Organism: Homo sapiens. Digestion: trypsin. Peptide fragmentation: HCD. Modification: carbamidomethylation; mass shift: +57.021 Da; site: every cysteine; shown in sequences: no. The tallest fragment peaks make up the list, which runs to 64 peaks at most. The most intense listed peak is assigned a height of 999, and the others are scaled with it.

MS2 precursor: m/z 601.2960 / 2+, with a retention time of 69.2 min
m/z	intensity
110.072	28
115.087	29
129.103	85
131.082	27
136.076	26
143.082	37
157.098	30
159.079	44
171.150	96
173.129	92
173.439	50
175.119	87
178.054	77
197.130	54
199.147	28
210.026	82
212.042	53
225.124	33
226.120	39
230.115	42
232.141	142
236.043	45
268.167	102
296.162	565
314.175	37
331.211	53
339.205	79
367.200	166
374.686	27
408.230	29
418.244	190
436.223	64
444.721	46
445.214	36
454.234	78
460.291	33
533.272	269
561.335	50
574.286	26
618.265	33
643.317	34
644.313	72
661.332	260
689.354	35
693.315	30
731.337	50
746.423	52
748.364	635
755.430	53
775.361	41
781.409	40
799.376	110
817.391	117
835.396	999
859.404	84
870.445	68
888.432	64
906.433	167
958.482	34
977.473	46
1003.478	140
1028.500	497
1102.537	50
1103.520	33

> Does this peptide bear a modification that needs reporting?
Yes, the peptide is modified: cyclisation to pyroglutamate on the N-terminus.

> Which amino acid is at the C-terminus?
R (arginine).

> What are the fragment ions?
m/z 175.119: y_1
m/z 232.141: y_2
m/z 331.211: y_3
m/z 418.244: y_4
m/z 533.272: y_5
m/z 661.332: y_6
m/z 748.364: y_7
m/z 374.686: y_7^2
m/z 835.396: y_8
m/z 906.433: y_9
m/z 977.473: y_10
m/z 225.124: b_2
m/z 296.162: b_3
m/z 367.200: b_4
m/z 454.234: b_5
m/z 643.317: y_6-H2O
m/z 731.337: y_7-NH3
m/z 817.391: y_8-H2O
m/z 888.432: y_9-H2O
m/z 436.223: b_5-H2O
m/z 197.130: a_2
m/z 268.167: a_3
m/z 339.205: a_4
m/z 115.087: int AA-CO
m/z 129.103: int VG-CO
m/z 131.082: int AS-CO
m/z 143.082: int AA
m/z 157.098: int VG
m/z 159.079: int AS
m/z 230.115: int AAS

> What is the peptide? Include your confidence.
(pyro)-QIAASSQDSVGR
ID confidence: 0.99